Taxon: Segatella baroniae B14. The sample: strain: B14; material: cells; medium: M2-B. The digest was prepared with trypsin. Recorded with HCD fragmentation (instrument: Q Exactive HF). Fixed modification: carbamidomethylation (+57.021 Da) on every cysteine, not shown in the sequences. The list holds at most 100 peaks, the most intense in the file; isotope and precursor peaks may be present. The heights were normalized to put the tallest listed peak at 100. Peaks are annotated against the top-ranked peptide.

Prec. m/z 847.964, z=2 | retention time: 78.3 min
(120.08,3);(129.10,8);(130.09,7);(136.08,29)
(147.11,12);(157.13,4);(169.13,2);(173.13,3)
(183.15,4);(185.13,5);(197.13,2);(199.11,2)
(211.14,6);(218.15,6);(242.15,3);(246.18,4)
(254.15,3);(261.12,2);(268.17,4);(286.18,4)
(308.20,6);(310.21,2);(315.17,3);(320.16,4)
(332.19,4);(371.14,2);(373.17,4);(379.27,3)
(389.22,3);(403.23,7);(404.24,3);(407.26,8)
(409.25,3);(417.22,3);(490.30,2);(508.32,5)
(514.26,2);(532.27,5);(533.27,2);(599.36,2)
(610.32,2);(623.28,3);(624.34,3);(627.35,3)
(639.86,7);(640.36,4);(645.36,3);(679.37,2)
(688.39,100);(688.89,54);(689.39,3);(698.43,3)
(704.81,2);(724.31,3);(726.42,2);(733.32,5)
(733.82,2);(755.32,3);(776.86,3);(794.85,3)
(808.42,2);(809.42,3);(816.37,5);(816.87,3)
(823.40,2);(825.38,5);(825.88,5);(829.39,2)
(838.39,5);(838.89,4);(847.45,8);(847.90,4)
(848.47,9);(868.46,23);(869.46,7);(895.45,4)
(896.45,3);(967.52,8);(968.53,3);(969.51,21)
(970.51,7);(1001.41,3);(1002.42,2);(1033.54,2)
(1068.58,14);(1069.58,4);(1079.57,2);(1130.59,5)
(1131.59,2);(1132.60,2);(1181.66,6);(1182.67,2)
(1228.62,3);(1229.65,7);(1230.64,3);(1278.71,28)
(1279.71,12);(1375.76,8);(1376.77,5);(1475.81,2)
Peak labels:
  147.11 y1 +K
  246.18 y2 +V
  409.25 y3 +Y
  624.34 y5 +SQ
  868.46 y7 +PF
  969.51 y8 +T
  1068.58 y9 +V
  1181.66 y10 +L
  1278.71 y11 +P
  639.86 y11++
  1375.76 y12 +P
  688.39 y12++
  320.16 b3 +VGY
  417.22 b4 +P
  514.26 b5 +P
  627.35 b6 +L
  726.42 b7 +V
  130.09 y1-NH3
  679.37 y12-H2O++
  129.10 a2
  389.22 a4
  599.36 a6
  183.15 int PL-CO
  199.11 int TP
  211.14 int PL
  261.12 int YP
  308.20 int PPL
  310.21 int PLV
  407.26 int PPLV
  508.32 int PPLVT
  623.28 int PFSQY
  120.08 Imm-F
  136.08 Imm-Y
  640.36 y11++ M+1
  688.89 y12++ M+1
  689.39 y12++ M+2
  869.46 y7 M+1
  970.51 y8 M+1
  1069.58 y9 M+1
  1182.67 y10 M+1
  1279.71 y11 M+1
  1376.77 y12 M+1
Leading candidate: VGYPPLVTPFSQYVK (99%)
PTMs: none
Molecular formula: C83H123N17O21
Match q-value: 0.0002
Protein: Putative oxaloacetate decarboxylase (PBR_1818, D8DUR7)
Species: Segatella baroniae
Neutral mass: 1693.913 Da
Stretches of unproven order: V1-Y3, P9-F10, S11-Q12